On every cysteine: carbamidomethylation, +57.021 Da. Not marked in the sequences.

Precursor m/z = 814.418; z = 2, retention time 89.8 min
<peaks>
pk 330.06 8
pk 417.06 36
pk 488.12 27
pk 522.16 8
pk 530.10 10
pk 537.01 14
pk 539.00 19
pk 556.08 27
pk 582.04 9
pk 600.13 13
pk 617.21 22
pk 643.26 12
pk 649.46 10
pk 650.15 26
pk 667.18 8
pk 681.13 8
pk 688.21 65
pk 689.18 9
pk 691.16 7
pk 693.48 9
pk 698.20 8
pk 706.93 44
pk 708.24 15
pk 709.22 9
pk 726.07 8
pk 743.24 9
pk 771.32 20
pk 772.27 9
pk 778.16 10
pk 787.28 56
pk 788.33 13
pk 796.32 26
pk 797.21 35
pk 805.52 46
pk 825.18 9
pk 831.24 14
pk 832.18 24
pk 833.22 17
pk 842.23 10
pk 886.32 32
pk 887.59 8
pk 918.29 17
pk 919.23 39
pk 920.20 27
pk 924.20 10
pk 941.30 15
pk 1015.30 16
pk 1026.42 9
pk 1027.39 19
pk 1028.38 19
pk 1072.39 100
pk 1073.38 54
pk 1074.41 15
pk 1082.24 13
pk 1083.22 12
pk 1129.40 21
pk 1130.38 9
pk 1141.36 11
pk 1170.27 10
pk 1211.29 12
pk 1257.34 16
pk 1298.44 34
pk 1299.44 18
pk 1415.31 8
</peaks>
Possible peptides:
1. TNNPEPGFQLINQR - very high, 99%
Elemental formula: C70H110N22O23; Bond coverage: 9 of 13; Residues whose order the peaks leave open: T1-N2, P4-E5, N12-R14
Annotation:
330.06  b3
417.06  y3
488.12  y8++
530.10  y4
539.00  b5-NH3
556.08  b5
643.26  y5
706.93  y12++
771.32  y6
772.27  y6 isotope
805.52  prec-H2O++
918.29  y7
1072.39  y9
1073.38  y9 isotope
1298.44  y11
1299.44  y11 isotope

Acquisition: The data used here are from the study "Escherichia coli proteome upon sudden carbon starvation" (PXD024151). The biological material was derived from Escherichia coli. Sample conditions: material: cells. Enzymatic digestion was performed using trypsin. The spectra come from LTQ Orbitrap Elite, and fragmentation was by CID. Expect fragment mass errors of up to 0.5 m/z.